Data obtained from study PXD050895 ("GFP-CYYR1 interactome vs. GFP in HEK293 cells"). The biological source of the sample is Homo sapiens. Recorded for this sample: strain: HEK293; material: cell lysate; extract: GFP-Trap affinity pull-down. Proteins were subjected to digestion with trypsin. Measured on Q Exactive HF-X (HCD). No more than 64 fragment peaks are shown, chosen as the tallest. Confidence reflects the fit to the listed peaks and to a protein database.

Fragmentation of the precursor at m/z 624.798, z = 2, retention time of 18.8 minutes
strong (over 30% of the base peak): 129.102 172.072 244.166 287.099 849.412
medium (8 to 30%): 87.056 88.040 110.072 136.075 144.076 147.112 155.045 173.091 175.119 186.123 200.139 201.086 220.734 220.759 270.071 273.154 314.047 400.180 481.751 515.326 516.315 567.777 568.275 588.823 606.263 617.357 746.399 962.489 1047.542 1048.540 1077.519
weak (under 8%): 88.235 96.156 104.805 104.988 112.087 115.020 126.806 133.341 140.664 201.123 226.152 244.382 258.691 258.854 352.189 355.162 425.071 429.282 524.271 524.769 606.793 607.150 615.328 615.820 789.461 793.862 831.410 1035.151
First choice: NGDICETSGKPK
Assignment confidence: 0.99
Monoisotopic mass: 1247.5816 Da
Matched intensity: 64%
Cleavages seen: 10 of 11
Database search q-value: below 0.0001
Protein: Survival motor neuron protein (SMN1, Q16637)
Location: 56-67
Precursor neutral mass: 1247.581 Da
Residues whose order the peaks leave open: G9-K10
Ion assignments:
mz,ion
87.056,a1
88.040,imm(D)
129.102,y1-H2O
144.076,a2
147.112,y1
155.045,b2-NH3
172.072,b2
186.123,internal GK
244.166,y2
270.071,b3-NH3
273.154,internal SGK
287.099,b3
400.180,b4
429.282,y4
481.751,y9++
516.315,y5
567.777,y11++
568.275,y11++ isotope
617.357,y6
746.399,y7
831.410,y8-H2O
849.412,y8
962.489,y9
1077.519,y10